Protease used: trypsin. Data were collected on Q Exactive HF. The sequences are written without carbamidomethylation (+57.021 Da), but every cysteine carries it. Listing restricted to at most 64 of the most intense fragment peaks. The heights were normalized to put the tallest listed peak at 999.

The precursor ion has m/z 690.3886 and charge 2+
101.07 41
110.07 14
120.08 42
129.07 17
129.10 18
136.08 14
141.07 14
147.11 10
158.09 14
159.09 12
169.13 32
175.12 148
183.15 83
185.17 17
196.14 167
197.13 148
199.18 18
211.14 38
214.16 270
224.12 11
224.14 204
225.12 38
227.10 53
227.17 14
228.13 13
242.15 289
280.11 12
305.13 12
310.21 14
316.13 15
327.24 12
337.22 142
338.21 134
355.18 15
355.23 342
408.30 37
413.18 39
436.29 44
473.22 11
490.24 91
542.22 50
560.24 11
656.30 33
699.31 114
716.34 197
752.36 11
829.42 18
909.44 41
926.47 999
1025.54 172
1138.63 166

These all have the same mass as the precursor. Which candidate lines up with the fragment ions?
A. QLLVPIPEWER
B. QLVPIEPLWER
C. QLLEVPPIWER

Candidate A. Ion matches (b and y): 9 for A, 5 for B and 6 for C.

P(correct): 99%
Annotation: 926.47 is y7 | 355.23 is b3 | 242.15 is b2 | 214.16 is a2 | 224.14 is b2-H2O | 716.34 is y5 | 1025.54 is y8 | 1138.63 is y9 | 175.12 is y1 | 197.13 is internal VP | 337.22 is b3-H2O | 338.21 is b3-NH3 | 699.31 is y5-NH3 | 490.24 is y3 | 183.15 is internal PI-CO | 227.10 is internal PE | 542.22 is internal PEWE | 436.29 is b4-H2O | 101.07 is a1 | 909.44 is y7-NH3 | 413.18 is internal PEW | 225.12 is b2-NH3 | 211.14 is internal PI | 169.13 is internal VP-CO | 199.18 is internal LL-CO | 829.42 is y6 | 316.13 is internal EW | 310.21 is internal LVP | 158.09 is y1-NH3 | 227.17 is internal LL | 159.09 is imm. W | 327.24 is a3 | 752.36 is internal PIPEWE | 473.22 is y3-NH3